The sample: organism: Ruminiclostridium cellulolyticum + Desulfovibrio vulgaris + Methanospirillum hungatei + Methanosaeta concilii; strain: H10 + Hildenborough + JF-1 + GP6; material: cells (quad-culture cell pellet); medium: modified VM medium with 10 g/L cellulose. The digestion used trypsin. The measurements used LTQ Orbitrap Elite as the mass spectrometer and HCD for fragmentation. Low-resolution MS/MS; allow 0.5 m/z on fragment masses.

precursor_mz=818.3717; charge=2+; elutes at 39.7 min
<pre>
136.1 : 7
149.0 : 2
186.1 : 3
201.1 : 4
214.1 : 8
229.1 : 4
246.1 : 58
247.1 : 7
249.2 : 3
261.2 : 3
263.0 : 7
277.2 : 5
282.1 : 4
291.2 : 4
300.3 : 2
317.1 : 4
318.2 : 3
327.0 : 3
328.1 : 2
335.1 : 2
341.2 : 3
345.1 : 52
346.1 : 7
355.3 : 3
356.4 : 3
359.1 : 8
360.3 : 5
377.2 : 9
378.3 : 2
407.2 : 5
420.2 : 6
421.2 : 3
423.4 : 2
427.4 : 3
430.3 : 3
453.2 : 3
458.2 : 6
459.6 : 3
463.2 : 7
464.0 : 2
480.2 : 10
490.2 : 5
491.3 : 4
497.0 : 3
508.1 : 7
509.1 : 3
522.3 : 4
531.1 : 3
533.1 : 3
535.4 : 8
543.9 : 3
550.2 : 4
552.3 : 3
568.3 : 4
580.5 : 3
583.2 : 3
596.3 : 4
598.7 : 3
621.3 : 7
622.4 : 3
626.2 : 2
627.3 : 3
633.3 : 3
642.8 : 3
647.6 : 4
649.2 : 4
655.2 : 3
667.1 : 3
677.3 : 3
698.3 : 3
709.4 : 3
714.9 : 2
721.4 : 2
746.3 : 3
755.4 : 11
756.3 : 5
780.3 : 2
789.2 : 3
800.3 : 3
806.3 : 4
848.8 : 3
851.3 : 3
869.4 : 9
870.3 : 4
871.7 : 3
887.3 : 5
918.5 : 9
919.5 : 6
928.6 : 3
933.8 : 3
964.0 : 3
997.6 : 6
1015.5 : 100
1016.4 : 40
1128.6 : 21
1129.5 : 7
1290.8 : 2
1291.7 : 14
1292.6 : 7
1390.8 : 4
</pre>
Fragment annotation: 420.2 -> y4, 535.4 -> y5, 698.3 -> y6, 755.4 -> y7, 918.5 -> y8, 1015.5 -> y9, 1128.6 -> y10, 1291.7 -> y11, 1390.8 -> y12, 246.1 -> b2, 345.1 -> b3, 621.3 -> b5, 229.1 -> b2-NH3, 490.2 -> b4-H2O, 317.1 -> a3, 480.2 -> a4, 136.1 -> immonium Y, 622.4 -> b5 13C, 756.3 -> y7 13C, 919.5 -> y8 13C, 1016.4 -> y9 13C, 1129.5 -> y10 13C, 1292.6 -> y11 13C
Rank 1: MNVYLPYGYDASDK
How sure: 99%
Modifications: none
Elemental formula: C74H106N16O24S
Precursor mass error: +0.1 ppm
Matched intensity: 58%
Backbone bonds with an ion: 9 of 13
Species: Ruminiclostridium cellulolyticum
Observed mass: 1634.729 Da